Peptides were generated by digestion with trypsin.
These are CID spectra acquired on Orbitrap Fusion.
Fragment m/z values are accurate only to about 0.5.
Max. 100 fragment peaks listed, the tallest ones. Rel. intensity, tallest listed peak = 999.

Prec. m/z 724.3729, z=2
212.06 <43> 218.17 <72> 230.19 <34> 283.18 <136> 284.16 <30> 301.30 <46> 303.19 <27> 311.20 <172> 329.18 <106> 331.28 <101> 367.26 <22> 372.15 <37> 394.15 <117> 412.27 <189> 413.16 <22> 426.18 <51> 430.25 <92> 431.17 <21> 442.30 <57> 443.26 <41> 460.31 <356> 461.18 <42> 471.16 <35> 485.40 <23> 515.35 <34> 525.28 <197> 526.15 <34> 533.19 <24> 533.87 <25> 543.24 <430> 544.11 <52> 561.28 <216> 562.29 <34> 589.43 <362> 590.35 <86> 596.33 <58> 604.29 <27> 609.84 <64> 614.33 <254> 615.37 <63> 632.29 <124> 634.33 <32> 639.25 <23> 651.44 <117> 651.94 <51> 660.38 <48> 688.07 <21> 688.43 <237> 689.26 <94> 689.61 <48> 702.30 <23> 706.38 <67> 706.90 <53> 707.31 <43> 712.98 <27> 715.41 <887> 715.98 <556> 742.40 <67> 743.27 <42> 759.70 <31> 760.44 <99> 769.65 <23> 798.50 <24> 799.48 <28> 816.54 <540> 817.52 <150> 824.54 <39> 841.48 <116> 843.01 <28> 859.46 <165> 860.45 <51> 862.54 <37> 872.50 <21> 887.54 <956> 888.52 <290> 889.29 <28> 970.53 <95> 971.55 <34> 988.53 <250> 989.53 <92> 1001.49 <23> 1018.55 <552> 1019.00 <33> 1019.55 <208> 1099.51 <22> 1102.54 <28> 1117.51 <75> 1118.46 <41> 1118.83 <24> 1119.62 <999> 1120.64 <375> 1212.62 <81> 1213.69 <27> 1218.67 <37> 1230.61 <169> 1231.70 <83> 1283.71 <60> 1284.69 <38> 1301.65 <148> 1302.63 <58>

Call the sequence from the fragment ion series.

The uncharged mass of the precursor at m/z 724.3729 (2+) is 1446.731 Da.

y ions read from the C-terminal end; the starting point is water plus a proton (19.018):
y2 218.17: +199.15 = a gap that could be A + K/Q
y3 331.28: +113.11 = L/I
y4 460.31: +129.03 = E
y5 589.43: +129.12 = E
y6 688.43: +99.00 = V
y7 816.54: +128.11 = K/Q
y8 887.54: +71.00 = A
y9 1018.55: +131.01 = M
y10 1119.62: +101.07 = T
y11 1218.67: +99.05 = V
Delta mass, final y ion to intact peptide (MH+): 229.07 = a gap that could be D + N, or K/Q + T

b series, N-terminal residue first, counted from a proton (1.007):
b? 230.19: +229.18 = a gap that could be D + N, or K/Q + T
b? 329.18: +98.99 = V
b? 430.25: +101.07 = T
b? 561.28: +131.03 = M
b? 632.29: +71.01 = A
b? 760.44: +128.15 = K/Q
b? 859.46: +99.02 = V
b? 988.53: +129.07 = E
b? 1117.51: +128.98 = E
b? 1230.61: +113.10 = L/I
b? 1301.65: +71.04 = A
What is left from the last b ion to MH+ less water: 128.08 = K/Q

That gives [gap 229.18]VTMA(K/Q)VEELA(K/Q); these steps do not settle the rest. Leu and Ile weigh the same, so both are written L.

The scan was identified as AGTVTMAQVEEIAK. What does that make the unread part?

229.18 = AGT (calculated 229.106)
The whole peptide comes to 1446.739 Da, against 1446.731 measured.

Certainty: 0.99
Annotated peaks: y2 at 218.17, y3 at 331.28, y4 at 460.31, y5 at 589.43, y6 at 688.43, y7 at 816.54, y8 at 887.54, y9 at 1018.55, y10 at 1119.62, y11 at 1218.67, y11^2+ at 609.84, y12^2+ at 660.38, b3 at 230.19, b4 at 329.18, b5 at 430.25, b6 at 561.28, b7 at 632.29, b8 at 760.44, b9 at 859.46, b10 at 988.53, b11 at 1117.51, b12 at 1230.61, b13 at 1301.65, y4-H2O at 442.30, y7-H2O at 798.50, y7-NH3 at 799.48, y9-NH3 at 1001.49, y10-NH3 at 1102.54, b3-H2O at 212.06, b4-H2O at 311.20, b5-H2O at 412.27, b6-H2O at 543.24, b7-H2O at 614.33, b8-H2O at 742.40, b9-H2O at 841.48, b10-H2O at 970.53, b11-H2O at 1099.51, b12-H2O at 1212.62, b13-H2O at 1283.71, a4 at 301.30, prec-H2O^2+ at 715.41, b5-H2O isotope at 413.16, b5 isotope at 431.17, y4 isotope at 461.18, b6-H2O isotope at 544.11, b6 isotope at 562.29, y5 isotope at 590.35, b7-H2O isotope at 615.37, y6 isotope at 689.26, y7 isotope at 817.52, b9 isotope at 860.45, y8 isotope at 888.52, b10 isotope at 989.53, b11 isotope at 1118.46, y10 isotope at 1120.64, b12 isotope at 1231.70